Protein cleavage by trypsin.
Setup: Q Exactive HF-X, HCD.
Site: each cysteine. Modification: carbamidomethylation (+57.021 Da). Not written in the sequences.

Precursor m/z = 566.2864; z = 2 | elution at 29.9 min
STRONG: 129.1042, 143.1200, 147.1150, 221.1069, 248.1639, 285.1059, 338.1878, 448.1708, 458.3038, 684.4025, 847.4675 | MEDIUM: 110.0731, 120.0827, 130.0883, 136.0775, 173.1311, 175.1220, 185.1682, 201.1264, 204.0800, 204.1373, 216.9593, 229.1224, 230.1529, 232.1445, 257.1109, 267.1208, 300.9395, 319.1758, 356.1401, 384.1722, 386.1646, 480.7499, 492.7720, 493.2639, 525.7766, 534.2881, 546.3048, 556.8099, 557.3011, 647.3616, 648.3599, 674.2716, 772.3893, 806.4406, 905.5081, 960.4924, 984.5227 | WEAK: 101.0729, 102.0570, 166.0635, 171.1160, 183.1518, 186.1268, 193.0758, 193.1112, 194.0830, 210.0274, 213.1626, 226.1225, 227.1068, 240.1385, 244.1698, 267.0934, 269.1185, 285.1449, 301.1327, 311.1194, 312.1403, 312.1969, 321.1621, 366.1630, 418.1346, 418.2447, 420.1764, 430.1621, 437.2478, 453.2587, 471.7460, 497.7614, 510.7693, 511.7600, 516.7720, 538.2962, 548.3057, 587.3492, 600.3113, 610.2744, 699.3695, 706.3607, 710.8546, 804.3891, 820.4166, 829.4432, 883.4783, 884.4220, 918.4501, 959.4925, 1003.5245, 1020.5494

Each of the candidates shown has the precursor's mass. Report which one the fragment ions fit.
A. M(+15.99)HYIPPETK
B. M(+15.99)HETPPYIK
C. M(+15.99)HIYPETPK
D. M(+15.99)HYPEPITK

Chosen: D (M(+15.99)HYPEPITK).

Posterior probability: 99%
Annotation: Imm-E (102.0570), Imm-H (110.0731), y1-18 (129.1042), y1-17 (130.0883), Imm-Y (136.0775), y1 (147.1150), b2-64 (221.1069), internal PE (227.1068), y2-18 (230.1529), y2 (248.1639), a2 (257.1109), b2-18 (267.0934), b2 (285.1059), internal HY (301.1327), internal PIT (312.1969), b3-64 (384.1722), b6^2+ (386.1646), a3 (420.1764), b3-18 (430.1621), internal PEPI (437.2478), b3 (448.1708), y4 (458.3038), y8^2+ (492.7720), parent-64^2+ (534.2881), internal PEPIT (538.2962), y5 (587.3492), b5-64 (610.2744), b5 (674.2716), y6 (684.4025), y7 (847.4675), y8 (984.5227)